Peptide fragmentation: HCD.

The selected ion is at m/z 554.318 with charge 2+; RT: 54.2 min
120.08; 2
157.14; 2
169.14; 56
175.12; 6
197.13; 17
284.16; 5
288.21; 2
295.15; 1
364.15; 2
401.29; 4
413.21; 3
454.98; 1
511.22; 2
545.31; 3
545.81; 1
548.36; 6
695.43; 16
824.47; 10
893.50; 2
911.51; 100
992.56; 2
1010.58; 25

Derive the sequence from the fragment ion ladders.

The precursor at m/z 554.318, charge 2+, has a neutral mass of 1106.621 Da.

y ladder (C-terminus first), start = water + proton (19.018):
y1 175.12: +156.10 = R
y2 288.21: +113.09 = L/I
y3 401.29: +113.08 = L/I
y4 548.36: +147.07 = F
y5 695.43: +147.07 = F
y6 824.47: +129.04 = E
y7 911.51: +87.04 = S
y8 1010.58: +99.07 = V
Final y -> MH+: 97.05 = P

For the b series, read from the N-terminus and start from a proton (1.007):
b2 197.13: +196.12 = a mass that would fit P + V
b3 284.16: +87.03 = S
b4 413.21: +129.05 = E

The peptide matched here is PVSEFFLIR; its mass is calculated as 1106.612 Da. The ladders do not distinguish L from I.

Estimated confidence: 0.99
Labelled peaks: [(120.08, "imm F"), (169.14, "a(2)"), (175.12, "y(1)"), (197.13, "b(2)"), (284.16, "b(3)"), (288.21, "y(2)"), (295.15, "internal FF"), (364.15, "internal SEF"), (401.29, "y(3)"), (413.21, "b(4)"), (511.22, "internal SEFF"), (545.31, "precursor-H2O^2"), (545.81, "precursor-NH3^2"), (548.36, "y(4)"), (695.43, "y(5)"), (824.47, "y(6)"), (893.50, "y(7)-H2O"), (911.51, "y(7)"), (992.56, "y(8)-H2O"), (1010.58, "y(8)")]